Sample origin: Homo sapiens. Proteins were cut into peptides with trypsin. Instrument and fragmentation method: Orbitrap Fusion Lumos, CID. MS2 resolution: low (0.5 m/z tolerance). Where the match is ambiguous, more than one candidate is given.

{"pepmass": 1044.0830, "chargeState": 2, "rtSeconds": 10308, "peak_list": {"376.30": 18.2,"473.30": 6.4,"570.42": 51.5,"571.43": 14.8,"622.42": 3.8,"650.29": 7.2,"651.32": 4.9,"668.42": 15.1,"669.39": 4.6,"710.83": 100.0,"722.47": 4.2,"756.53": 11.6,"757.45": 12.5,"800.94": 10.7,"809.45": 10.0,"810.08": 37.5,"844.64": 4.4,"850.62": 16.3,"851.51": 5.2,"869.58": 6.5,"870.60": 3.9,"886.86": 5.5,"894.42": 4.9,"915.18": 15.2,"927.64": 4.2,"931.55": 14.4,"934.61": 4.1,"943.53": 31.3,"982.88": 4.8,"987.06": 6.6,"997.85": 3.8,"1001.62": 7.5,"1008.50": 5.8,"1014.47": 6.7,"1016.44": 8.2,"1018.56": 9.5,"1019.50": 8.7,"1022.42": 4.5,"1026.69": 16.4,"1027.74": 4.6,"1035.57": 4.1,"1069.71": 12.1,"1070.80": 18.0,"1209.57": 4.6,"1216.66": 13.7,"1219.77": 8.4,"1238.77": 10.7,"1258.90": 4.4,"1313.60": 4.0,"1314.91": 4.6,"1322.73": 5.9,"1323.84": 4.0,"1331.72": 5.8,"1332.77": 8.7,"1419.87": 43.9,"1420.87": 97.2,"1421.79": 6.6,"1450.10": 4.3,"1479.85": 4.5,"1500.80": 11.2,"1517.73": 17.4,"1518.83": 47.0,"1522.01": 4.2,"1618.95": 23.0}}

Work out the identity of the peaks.
376.30 y1 +K[TMT6plex], 473.30 y2 +P, 570.42 y3 +P, 756.53 y5 +GE, 869.58 y6 +L, 1069.71 y8 +SL, 1322.73 y11 +PGV, 1419.87 y12 +P, 710.83 y12^2, 809.45 y14^2 +PT, 943.53 y17^2 +GPL, 668.42 b7, 1018.56 b11, 1331.72 b14 +SLL, 1517.73 b16 +GE, 650.29 b7-18, 1500.80 b16-17, 571.43 y3+i, 669.39 b7+i, 870.60 y6+i, 1323.84 y11+i

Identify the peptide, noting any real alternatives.
DSGPLPTPPGVSLLGEPPK[TMT6plex] (confidence 99%)

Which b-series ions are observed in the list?
b7, b11, b14 and b16.

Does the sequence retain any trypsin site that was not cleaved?
The peptide contains none.

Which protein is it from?
Isoform 2 of Ribonucleoprotein PTB-binding 1 (RAVER1, Q8IY67-2), residues 482 to 500.

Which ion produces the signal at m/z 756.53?
m/z 756.53 is identified as y5, representing the last 5 residues (GEPPK), charge 1+.